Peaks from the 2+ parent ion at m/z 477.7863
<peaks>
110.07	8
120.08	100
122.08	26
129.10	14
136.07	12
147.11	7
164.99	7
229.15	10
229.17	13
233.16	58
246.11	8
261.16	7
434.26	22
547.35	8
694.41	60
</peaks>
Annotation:
* 120.08 = F immonium
* 129.10 = y1-H2O
* 147.11 = y1
* 233.16 = a2
* 261.16 = b2
* 434.26 = y4
* 547.35 = y5
* 694.41 = y6
Candidate: FIFLSSIK (high)
Chemical formula: C48H75N9O11; Bonds covered: 4 of 7; Measured neutral mass: 953.558 Da; Order not shown by the fragments: F1-I2, S5-I7

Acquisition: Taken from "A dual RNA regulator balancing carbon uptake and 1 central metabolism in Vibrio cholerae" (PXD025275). Sample: Vibrio cholerae O1 biovar El Tor str. N16961. Experimental condition: material: cell lysate immunoprecipitate; genotype: wild type with SPA-tagged vcdP over-expression plasmid; treatment: anti-FLAG pull-down; medium: LB; time: mid-log phase. Enzyme: trypsin. Acquisition details: instrument Q Exactive Plus, fragmentation HCD.